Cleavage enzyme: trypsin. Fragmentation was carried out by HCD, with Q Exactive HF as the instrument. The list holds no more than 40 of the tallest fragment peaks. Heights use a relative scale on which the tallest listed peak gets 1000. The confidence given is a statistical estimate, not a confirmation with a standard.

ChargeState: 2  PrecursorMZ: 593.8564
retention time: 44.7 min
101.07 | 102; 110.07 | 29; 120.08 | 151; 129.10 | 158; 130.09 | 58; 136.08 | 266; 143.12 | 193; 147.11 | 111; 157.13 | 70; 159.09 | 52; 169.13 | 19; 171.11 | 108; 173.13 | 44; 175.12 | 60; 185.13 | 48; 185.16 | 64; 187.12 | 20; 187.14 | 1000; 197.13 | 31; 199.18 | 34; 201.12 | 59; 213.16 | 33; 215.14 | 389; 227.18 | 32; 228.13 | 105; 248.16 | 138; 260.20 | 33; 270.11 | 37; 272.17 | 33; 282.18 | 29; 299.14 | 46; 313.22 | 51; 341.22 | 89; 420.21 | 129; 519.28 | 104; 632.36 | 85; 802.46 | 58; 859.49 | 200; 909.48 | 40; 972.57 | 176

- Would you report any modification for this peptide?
  No, nothing to report.

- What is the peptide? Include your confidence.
  TLLGGLLVGDTK - 99%

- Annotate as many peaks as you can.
  129.10 → y1-H2O
130.09 → y1-NH3
143.12 → LG-CO internal
147.11 → y1
171.11 → LG internal
185.16 → LV-CO internal
187.14 → a2
197.13 → b2-H2O
199.18 → LL-CO internal
213.16 → LV internal
215.14 → b2
227.18 → LL internal
228.13 → LGG internal
248.16 → y2
341.22 → LLGG internal
420.21 → y4
519.28 → y5
632.36 → y6
802.46 → y8
859.49 → y9
972.57 → y10

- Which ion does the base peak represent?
  m/z 187.14 is assigned as a2, that is, the first 2 residues (TL), charge 1+, minus CO.